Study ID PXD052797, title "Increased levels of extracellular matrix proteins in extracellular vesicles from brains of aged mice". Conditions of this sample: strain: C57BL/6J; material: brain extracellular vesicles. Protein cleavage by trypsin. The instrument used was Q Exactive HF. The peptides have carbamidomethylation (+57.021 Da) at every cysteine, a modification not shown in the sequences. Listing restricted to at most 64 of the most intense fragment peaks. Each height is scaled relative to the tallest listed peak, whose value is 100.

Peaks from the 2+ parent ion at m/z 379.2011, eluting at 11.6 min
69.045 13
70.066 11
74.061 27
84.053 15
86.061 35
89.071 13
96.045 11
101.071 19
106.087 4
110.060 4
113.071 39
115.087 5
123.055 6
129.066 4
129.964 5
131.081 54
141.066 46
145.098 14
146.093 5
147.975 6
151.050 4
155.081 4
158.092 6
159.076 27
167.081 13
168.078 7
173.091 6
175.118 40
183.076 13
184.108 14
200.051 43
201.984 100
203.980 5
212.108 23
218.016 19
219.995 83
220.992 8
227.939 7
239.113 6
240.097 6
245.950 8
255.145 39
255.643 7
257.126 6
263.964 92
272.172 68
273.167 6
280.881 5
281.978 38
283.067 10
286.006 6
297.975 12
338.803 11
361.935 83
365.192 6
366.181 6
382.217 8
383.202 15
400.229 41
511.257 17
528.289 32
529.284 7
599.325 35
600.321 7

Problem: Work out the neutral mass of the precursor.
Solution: Taking the proton mass 1.00728 off the m/z and then multiplying by 2 gives 756.388 Da.

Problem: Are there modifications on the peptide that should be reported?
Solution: No reportable modification.

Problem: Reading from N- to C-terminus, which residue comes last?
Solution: The residue is arginine (R).

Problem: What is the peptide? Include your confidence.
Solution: GTAQQPR, probability 99%

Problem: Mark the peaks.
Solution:
ion	m/z
y1	175.118
y2	272.172
y3	400.229
y4	528.289
y5	599.325
b2	159.076
y1-NH3	158.092
y2-NH3	255.145
y3-H2O	382.217
y3-NH3	383.202
y4-NH3	511.257
b2-H2O	141.066
a2	131.081
imm P	70.066
imm T	74.061
imm Q	101.071

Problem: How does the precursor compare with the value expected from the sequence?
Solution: The calculated m/z is 379.2012, so the error is -0.3 ppm.